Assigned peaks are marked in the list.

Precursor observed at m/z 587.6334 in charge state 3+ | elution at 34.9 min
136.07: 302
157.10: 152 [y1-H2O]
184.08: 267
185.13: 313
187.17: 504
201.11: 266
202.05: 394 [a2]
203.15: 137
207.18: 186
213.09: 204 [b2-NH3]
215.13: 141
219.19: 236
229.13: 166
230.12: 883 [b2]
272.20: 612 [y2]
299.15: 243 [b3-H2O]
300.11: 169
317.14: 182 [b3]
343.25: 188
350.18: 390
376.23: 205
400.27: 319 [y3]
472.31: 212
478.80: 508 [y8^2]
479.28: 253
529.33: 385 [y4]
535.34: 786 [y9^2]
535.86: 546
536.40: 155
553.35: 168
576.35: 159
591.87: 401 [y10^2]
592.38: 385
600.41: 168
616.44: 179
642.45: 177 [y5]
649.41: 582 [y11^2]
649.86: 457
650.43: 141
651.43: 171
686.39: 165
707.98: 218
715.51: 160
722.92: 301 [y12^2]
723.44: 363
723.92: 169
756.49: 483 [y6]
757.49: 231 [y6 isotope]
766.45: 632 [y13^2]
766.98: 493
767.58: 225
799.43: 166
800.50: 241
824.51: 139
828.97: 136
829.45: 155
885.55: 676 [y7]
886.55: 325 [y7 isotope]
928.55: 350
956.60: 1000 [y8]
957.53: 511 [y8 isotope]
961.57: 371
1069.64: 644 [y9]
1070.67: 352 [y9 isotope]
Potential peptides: {"NDSFDILAENLEKPR": 0.99}
Modified residues: none; Precursor error: +2.4 ppm; Matched intensity: 53%; Bonds covered: 12 of 14; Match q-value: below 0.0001; Source protein: Glucose sorbosone dehydrogenase (Nmar_1561, A9A5X9); Precursor neutral mass: 1759.878 Da

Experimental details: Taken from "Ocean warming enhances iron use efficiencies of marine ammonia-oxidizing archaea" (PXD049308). Organism(s): Nitrosopumilus maritimus SCM1. The digesting enzyme was trypsin. The measurements were made on Orbitrap Fusion. Expect fragment mass errors of up to 0.5 m/z.